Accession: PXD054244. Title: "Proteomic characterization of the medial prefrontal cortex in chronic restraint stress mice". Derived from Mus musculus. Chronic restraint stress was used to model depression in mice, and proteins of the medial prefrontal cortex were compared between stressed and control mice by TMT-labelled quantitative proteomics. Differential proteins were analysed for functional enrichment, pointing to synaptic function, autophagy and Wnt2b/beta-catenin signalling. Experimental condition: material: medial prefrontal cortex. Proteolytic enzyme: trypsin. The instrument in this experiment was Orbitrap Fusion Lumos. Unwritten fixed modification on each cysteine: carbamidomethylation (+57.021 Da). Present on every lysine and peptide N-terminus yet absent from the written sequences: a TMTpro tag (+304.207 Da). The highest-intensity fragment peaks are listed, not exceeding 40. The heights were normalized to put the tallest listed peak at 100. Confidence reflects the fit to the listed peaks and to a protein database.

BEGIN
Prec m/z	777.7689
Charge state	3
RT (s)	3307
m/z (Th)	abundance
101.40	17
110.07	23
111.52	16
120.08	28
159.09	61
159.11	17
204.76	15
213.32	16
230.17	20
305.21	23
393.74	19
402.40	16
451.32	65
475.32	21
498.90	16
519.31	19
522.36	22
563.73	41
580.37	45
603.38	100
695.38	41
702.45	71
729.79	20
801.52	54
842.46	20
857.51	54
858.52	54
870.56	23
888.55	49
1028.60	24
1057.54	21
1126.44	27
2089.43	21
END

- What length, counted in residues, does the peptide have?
  Its length is 15 residues.

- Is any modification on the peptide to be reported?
  None to report.

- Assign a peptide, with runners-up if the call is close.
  {"GIQVVSWTVNTFDEK": "99%"}

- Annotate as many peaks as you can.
  603.38: b3; 702.45: b4; 451.32: y1; 159.09: imm W; 801.52: b5; 888.55: b6; 580.37: y2; 695.38: y3; 120.08: imm F; 305.21: cleaved tag; 475.32: b2; 1057.54: y6; 842.46: y4

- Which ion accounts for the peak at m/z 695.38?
  m/z 695.38 is assigned as y3, that is, the last 3 residues (DEK), charge 1+.

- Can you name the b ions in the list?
  b2, b3, b4, b5 and b6.

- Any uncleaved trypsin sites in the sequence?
  Zero.